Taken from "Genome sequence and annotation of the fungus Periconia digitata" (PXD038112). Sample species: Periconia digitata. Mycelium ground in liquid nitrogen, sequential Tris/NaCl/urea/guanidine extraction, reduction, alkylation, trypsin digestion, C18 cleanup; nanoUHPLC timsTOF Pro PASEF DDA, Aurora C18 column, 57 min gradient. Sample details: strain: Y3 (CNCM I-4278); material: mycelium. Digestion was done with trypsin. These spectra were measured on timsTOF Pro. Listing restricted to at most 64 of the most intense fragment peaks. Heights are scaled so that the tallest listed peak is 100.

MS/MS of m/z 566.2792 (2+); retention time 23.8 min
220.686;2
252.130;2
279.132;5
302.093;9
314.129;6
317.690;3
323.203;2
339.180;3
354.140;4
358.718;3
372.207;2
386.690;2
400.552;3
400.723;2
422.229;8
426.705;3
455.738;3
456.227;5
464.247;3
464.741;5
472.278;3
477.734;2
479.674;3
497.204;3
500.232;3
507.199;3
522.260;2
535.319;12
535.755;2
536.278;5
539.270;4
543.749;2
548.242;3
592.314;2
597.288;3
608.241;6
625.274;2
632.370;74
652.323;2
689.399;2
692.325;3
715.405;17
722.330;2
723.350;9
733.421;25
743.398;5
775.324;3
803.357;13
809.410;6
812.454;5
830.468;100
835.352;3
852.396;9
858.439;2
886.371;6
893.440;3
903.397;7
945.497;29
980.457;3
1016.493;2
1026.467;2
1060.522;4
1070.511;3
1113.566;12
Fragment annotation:
- y7, 830.468
- y5, 632.370
- y8, 945.497
- y6, 733.421
- y6-H2O, 715.405
- y4, 535.319
- b3, 302.093
- internal-DPT, 314.129
- y7-H2O, 812.454
- y8-NH3²⁺, 464.741
- y9, 1060.522
- y8-H2O²⁺, 464.247
- b7-H2O, 692.325
Top candidate: ADDPTPLQFK (prob. 99%)
Calculated mass: 1130.5608 Da | Precursor error: -15.0 ppm | Bond coverage: 6 of 9 | From protein: Tail specific protease domain-containing protein (PDIGIT_LOCUS6652, A0A9W4XIW2) | Organism: Periconia digitata | Observed mass: 1130.544 Da